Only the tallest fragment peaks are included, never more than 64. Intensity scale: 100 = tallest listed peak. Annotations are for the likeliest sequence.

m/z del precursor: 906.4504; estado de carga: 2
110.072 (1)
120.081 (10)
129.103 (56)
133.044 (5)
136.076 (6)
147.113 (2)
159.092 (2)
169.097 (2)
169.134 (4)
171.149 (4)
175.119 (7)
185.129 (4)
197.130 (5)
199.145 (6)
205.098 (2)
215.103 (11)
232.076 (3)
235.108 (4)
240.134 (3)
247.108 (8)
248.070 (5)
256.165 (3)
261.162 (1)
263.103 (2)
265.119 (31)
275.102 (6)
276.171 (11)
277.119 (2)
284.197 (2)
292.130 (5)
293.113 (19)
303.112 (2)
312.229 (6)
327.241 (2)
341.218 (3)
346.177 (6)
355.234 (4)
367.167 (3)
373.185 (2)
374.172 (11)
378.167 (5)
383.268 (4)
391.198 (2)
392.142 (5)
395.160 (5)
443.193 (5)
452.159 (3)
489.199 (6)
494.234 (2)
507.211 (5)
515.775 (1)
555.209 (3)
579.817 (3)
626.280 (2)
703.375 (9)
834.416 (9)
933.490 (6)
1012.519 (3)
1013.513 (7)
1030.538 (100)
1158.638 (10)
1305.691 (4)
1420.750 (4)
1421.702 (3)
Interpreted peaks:
| m/z | ion |
|---|---|
| 175.119 | y1 |
| 703.375 | y6 |
| 834.416 | y7 |
| 933.490 | y8 |
| 1030.538 | y9 |
| 515.775 | y9++ |
| 1158.638 | y10 |
| 579.817 | y10++ |
| 1305.691 | y11 |
| 1420.750 | y12 |
| 293.113 | b2 |
| 507.211 | b4 |
| 1012.519 | y9-H2O |
| 1013.513 | y9-NH3 |
| 275.102 | b2-H2O |
| 374.172 | b3-H2O |
| 489.199 | b4-H2O |
| 265.119 | a2 |
| 169.134 | internal PV-CO |
| 197.130 | internal PV |
| 215.103 | internal VD |
| 235.108 | internal DF-CO |
| 263.103 | internal DF |
| 276.171 | internal FK |
| 378.167 | internal YVD |
| 391.198 | internal DFK |
| 120.081 | Imm-F |
| 136.076 | Imm-Y |
Proposed peptide: EYVDFKPVMGTE(+14.02)LNR
Chance of being right: 0.85
Other contenders: another sequence or form, 0.15
Mods: methylation on E12
Molecular formula: C81H126N20O25S
Theoretical neutral mass: 1810.8924 Da
Mass error: -3.4 ppm
Matched intensity: 63%
Bonds covered: 9 of 14
Organism: Neurospora crassa
Precursor neutral mass: 1810.886 Da
Order not fixed by the main ion series: E1-Y2, G10-N14

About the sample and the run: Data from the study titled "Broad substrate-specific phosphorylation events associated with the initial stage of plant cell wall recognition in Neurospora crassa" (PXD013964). Organism: Neurospora crassa. Recorded for this sample: strain: FGSC 2489; genotype: wild type; medium: Vogel's salts, pre-grown on 2% sucrose; treatment: cellobiose; dose: 0.5%; time: 2 minute. Proteins were subjected to digestion with trypsin. The data come from Q Exactive.